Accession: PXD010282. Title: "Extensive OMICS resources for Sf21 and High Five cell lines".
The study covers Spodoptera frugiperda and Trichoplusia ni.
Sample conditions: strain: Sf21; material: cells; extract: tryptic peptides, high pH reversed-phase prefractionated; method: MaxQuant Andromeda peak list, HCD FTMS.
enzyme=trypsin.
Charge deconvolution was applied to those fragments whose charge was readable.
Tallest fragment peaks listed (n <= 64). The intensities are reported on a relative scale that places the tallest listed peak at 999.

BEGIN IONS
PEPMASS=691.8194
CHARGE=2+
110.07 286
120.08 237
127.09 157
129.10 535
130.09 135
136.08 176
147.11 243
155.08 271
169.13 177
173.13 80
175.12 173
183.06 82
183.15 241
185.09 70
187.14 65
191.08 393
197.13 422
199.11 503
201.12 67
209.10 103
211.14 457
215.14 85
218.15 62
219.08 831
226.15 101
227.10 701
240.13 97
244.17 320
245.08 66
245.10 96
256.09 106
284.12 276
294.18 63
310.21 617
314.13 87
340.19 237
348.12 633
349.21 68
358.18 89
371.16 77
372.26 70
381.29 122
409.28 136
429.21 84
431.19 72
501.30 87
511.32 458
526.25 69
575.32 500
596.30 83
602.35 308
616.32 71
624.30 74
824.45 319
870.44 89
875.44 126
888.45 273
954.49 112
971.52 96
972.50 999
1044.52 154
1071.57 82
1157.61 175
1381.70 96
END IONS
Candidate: M[Oxidation]AEFPTDPM[Oxidation]LAK [99%]
Molecular formula: C60H95N13O20S2; Calculated monoisotopic mass: 1381.6258 Da; Mass error: -1.1 ppm; Bonds covered: 6 of 11; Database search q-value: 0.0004; Neutral mass: 1381.624 Da; Order taken from the database: M1-A2, P5-D7, P8-L10
Peak assignments:
- Imm-F, 120.08
- y1-H2O, 129.10
- y1-NH3, 130.09
- y1, 147.11
- b2-CH4SO, 155.08
- a2, 191.08
- y2-NH3, 201.12
- y2, 218.15
- b2, 219.08
- b3-CH4SO, 284.12
- int. PTD, 314.13
- b3, 348.12
- int. PM[Oxidation]L, 358.18
- b4-CH4SO, 431.19
- y5-CH4SO, 511.32
- y5, 575.32
- y8-CH4SO, 824.45
- y8-H2O, 870.44
- y8, 888.45
- y9-CH4SO, 971.52